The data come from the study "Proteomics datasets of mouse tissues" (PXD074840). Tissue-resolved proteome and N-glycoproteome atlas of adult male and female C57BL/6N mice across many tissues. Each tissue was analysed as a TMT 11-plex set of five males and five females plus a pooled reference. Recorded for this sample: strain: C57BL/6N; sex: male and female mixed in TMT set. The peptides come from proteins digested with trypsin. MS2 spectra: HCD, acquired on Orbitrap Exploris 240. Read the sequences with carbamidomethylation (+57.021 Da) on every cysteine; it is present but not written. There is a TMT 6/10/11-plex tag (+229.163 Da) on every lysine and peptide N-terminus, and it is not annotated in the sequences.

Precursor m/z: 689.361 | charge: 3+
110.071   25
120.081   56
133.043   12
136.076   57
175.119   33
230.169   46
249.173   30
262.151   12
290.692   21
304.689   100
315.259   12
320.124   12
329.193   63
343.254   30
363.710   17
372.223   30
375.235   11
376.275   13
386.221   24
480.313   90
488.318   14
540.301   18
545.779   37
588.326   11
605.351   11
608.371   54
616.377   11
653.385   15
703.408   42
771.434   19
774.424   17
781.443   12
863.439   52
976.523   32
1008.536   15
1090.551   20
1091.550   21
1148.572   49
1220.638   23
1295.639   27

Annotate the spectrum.
175.119 (y1), 262.151 (y2), 375.235 (y3), 488.318 (y4), 616.377 (y5), 703.408 (y6), 863.439 (y7), 976.523 (y8), 1091.550 (y9), 1148.572 (y10), 1295.639 (y11), 343.254 (b1), 480.313 (b2), 608.371 (b3), 304.689 (b3++), 771.434 (b4), 386.221 (b4++), 1090.551 (b7), 545.779 (b7++), 315.259 (a1), 320.124 (internal FGD), 110.071 (imm(H)), 120.081 (imm(F)), 133.043 (imm(C(cam))), 136.076 (imm(Y)), 230.169 (tag ion)

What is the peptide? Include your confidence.
IHQYFGDLCSQLLSR
Confidence: 0.99
Lower-ranked matches: none in contention

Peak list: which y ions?
y1, y2, y3, y4, y5, y6, y7, y8, y9, y10 and y11.